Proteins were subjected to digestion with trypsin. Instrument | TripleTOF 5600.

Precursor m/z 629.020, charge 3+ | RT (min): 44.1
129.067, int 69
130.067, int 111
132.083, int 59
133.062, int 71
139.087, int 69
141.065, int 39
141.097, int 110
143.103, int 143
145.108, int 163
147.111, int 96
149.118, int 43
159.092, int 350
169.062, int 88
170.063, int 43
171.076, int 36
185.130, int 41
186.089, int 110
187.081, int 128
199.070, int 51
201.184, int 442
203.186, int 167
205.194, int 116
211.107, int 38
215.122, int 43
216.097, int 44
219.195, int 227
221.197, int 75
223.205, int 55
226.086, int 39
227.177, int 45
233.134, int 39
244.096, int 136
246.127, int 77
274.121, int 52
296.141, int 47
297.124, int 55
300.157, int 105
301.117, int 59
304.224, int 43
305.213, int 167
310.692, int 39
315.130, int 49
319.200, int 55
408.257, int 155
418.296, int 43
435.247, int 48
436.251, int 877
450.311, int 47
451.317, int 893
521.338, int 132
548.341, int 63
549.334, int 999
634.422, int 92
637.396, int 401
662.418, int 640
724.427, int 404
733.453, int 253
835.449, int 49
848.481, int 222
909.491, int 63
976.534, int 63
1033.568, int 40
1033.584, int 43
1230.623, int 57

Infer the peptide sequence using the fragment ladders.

Precursor (3+) at m/z 629.020: neutral mass 1884.038 Da.

The y ladder begins at 19.018 (water plus a proton) and is read from the C-terminus:
y1 451.317: +432.299 = K(+304.21)
y2 637.396: +186.079 = W
y3 724.427: +87.031 = S
Delta (MH+ - last y): 1160.62 = unidentified residues

The b-ion series, read from the N-terminus, with a start of 1.007 (one proton):
b1 436.251: +435.244 = M with the terminal +304.21
b2 549.334: +113.083 = L/I
b3 662.418: +113.084 = L/I
b4 733.453: +71.035 = A
b5 848.481: +115.028 = D
b6 976.534: +128.053 = Q
b7 1033.568: +57.034 = G

b 1033.568 plus y 724.427 differs from the neutral mass plus two protons by 128.06 = Q

The sequence assigned to this spectrum is (+304.21)-MLLADQGQSWK(+304.21), and its computed mass is 1884.039 Da. Telling L from I takes more than these masses.

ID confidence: firm, 99%
Interpreted peaks: b2 = 549.334, y1 = 451.317, b1 = 436.251, b3 = 662.418, y3 = 724.427, y2 = 637.396, immonium W = 159.092, b4 = 733.453, b5 = 848.481, intact tag = 305.213, a1 = 408.257, a2 = 521.338, a3 = 634.422, b6 = 976.534, y2^2 = 319.200, int ADQ = 315.130, int QS = 216.097, int LA = 185.130, b7 = 1033.568